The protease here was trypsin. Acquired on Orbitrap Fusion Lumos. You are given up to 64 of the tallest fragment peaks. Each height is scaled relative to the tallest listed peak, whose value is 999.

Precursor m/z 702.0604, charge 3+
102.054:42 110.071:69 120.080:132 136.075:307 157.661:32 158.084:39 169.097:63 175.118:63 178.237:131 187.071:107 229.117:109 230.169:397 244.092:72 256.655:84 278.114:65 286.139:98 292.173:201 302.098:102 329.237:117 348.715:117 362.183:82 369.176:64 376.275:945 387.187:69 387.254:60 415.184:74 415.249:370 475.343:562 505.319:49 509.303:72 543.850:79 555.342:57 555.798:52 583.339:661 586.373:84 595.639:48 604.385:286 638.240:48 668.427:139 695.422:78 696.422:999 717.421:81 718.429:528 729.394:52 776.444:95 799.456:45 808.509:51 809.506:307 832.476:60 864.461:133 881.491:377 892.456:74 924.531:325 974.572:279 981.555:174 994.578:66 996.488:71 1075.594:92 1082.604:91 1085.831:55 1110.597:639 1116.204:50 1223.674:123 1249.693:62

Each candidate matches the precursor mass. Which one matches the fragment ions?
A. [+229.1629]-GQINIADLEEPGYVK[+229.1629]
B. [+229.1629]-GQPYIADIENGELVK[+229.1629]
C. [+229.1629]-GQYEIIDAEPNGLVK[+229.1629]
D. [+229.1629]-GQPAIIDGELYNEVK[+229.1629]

It's D: [+229.1629]-GQPAIIDGELYNEVK[+229.1629].

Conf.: 0.99
Labelled peaks:
102.054 imm(E)
136.075 imm(Y)
169.097 int PA
187.071 int GE
229.117 int ID
230.169 whole tag
244.092 int NE
278.114 int YN
286.139 int IDG
302.098 int DGE
376.275 y1
387.254 a2
415.184 int IDGE
415.249 b2
475.343 y2
555.342 a4
583.339 b4
586.373 y3-18
604.385 y3
668.427 a5
696.422 b5
718.429 y4
809.506 b6
864.461 y5-17
881.491 y5
924.531 b7
981.555 b8
994.578 y6
1082.604 a9
1110.597 b9
1223.674 b10